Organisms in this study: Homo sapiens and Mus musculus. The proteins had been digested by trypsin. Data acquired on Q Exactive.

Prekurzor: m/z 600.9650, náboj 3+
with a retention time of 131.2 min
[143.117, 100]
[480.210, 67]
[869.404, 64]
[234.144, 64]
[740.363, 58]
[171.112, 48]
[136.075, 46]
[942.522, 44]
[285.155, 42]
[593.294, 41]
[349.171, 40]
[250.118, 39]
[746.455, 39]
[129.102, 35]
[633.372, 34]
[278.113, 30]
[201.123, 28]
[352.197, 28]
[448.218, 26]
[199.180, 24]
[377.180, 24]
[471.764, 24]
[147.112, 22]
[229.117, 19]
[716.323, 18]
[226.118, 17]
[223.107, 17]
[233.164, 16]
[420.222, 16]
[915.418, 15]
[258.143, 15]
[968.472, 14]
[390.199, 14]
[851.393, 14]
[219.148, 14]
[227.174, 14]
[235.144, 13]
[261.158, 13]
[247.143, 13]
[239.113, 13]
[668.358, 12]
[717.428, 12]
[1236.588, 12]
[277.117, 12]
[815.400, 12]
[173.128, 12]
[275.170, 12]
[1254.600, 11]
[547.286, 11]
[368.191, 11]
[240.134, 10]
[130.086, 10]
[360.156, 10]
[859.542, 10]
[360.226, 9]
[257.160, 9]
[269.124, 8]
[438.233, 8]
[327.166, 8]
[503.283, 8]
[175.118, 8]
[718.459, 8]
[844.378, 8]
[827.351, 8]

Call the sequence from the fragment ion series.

Precursor: m/z 600.9650; charge: 3+; neutral mass: 1799.873 Da.

y series, reading in from the C-terminus, initial value water plus a proton (19.018):
y1 147.112: +128.094 = K
y2 234.144: +87.032 = S
y3 349.171: +115.027 = D
y4 480.210: +131.039 = M
y5 593.294: +113.084 = L/I
y6 740.363: +147.069 = F
y7 869.404: +129.041 = E
y8 968.472: +99.068 = V
y 1254.600: +286.128 = residues not identified by this step
Step from the final y ion to the whole peptide (MH+): 546.28 = residues not identified by this step

Here is the b series, read from the N-terminus and starting from a proton (1.007):
b2 171.112: +170.105 = possibly A + V, or G + L/I (order not shown)
b3 285.155: +114.043 = N
b4 448.218: +163.063 = Y
b5 547.286: +99.068 = V

Together the steps give [170.105]NYV[286.128]VEFLMDSK, with each open stretch written as its mass. I and L are not distinguished.

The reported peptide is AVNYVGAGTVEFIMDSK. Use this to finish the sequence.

170.105 Da is AV, whose residues add up to 170.106.
286.128 Da is GAGT, whose residues add up to 286.128.
Its calculated mass is 1799.876 Da, and the precursor gives 1799.873.

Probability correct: 99%
Fragment matches: 129.10 = y1-H2O, 130.09 = y1-NH3, 136.08 = imm. Y, 143.12 = a2, 147.11 = y1, 171.11 = b2, 173.13 = internal TV-CO, 201.12 = internal TV, 229.12 = internal VE, 233.16 = internal FI-CO, 234.14 = y2, 240.13 = internal GTV-H2O, 250.12 = internal NY-CO, 257.16 = a3, 258.14 = internal GTV, 261.16 = internal FI, 277.12 = internal EF, 278.11 = internal NY, 285.16 = b3, 349.17 = y3, 360.16 = internal IMD, 377.18 = internal VNY, 390.20 = internal EFI, 420.22 = a4, 448.22 = b4, 480.21 = y4, 547.29 = b5, 593.29 = y5, 740.36 = y6, 815.40 = b9-H2O, 851.39 = y7-H2O, 869.40 = y7, 968.47 = y8, 1236.59 = y12-H2O, 1254.60 = y12